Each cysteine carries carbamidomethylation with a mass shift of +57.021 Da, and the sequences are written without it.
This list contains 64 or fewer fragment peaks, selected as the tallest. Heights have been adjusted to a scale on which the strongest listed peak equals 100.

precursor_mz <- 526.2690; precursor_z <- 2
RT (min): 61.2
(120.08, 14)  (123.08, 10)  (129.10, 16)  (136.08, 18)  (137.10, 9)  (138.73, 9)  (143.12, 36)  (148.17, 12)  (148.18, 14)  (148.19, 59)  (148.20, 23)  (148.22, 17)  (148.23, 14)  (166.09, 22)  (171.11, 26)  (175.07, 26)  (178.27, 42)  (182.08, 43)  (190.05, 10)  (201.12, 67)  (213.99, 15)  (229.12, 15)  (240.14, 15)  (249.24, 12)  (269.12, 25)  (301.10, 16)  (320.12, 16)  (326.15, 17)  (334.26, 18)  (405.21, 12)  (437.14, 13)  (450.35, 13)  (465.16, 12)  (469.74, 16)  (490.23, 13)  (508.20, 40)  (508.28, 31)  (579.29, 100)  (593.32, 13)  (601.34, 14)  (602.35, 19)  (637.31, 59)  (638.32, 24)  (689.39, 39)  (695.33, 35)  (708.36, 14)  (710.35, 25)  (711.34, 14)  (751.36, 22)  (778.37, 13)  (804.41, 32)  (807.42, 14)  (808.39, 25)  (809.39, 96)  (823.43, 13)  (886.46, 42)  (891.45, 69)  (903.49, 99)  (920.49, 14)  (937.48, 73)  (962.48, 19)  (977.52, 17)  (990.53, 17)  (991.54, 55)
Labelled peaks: 579.29 -> z5 | 903.49 -> c8 | 201.12 -> a2 | 886.46 -> b8 | 689.39 -> c6 | 695.33 -> z6+H | 804.41 -> c7 | 710.35 -> y6 | 166.09 -> y1 | 602.35 -> c5 | 229.12 -> b2 | 920.49 -> z8 | 120.08 -> imm(F) | 807.42 -> z7 | 823.43 -> y7
Putative peptide: DIIDKSDVF (firm)
Formula: C47H74N10O17
Theoretical neutral mass: 1050.5233 Da
Bond coverage: 8 of 8
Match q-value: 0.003
Measured neutral mass: 1050.523 Da

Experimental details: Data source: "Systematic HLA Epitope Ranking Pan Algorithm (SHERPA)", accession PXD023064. Sample origin: Homo sapiens. Digestion: none; peptides measured without protease treatment. Which instrument and fragmentation? Orbitrap Fusion Lumos and EThcD.